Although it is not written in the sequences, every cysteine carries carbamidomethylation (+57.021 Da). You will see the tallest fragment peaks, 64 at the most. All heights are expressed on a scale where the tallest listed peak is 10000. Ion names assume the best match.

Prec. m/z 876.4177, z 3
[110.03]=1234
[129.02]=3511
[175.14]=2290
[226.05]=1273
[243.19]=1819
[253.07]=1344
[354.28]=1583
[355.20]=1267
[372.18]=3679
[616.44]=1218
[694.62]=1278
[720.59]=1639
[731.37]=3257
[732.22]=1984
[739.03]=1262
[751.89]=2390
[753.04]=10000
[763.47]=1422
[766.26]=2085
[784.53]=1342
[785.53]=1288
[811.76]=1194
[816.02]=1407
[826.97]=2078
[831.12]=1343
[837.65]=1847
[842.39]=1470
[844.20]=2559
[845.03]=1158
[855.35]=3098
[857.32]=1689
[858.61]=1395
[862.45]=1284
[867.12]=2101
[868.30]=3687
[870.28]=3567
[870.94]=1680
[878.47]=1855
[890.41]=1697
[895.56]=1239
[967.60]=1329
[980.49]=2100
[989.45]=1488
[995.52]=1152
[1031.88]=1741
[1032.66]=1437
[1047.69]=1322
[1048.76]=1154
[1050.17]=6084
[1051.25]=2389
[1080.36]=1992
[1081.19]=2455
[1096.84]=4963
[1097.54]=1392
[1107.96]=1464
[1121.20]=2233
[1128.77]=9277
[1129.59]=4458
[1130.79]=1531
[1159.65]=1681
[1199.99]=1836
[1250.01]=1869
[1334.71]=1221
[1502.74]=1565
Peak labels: y(1) = 175.14, y(5) = 616.44, y(6) = 731.37, y(7) = 868.30, y(8) = 967.60, y(15)²⁺ = 890.41, y(18)²⁺ = 1031.88, y(19)²⁺ = 1080.36, y(19)³⁺ = 720.59, y(20)²⁺ = 1128.77, y(20)³⁺ = 753.04, b(2) = 243.19, b(3) = 372.18, b(15)²⁺ = 831.12, b(3)-H2O = 354.28, precursor-H2O³⁺ = 870.28, immonium H = 110.03, y(6) isotope = 732.22
Peptide matches: {"NKEPPPADAM(+15.99)ETTVYVHDVVNER": "99%"}
PTMs: oxidation on M10; Molecular formula: C112H175N31O40S; Theoretical neutral mass: 2626.2333 Da; Precursor mass error: -0.8 ppm; Explained intensity: 38%; Bonds covered: 10 of 22; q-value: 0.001; Protein's organism: Toxoplasma gondii; Measured neutral mass: 2626.231 Da; Order not fixed by the main ion series: N1-K2, P6-D8, A9-Y15, V19-E22

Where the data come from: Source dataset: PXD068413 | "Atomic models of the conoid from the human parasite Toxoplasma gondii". Biological source: Toxoplasma gondii. Isolated conoid preparation run on 12% Bis-Tris SDS-PAGE, lanes cut into three sections and pooled, in-gel trypsin digestion; 2 h gradient on C18 CSH nanocolumn, Orbitrap Eclipse OT-IT-HCD. Digestion protease: trypsin. Mass spectrometer: Orbitrap Eclipse. Expect fragment mass errors of up to 0.5 m/z.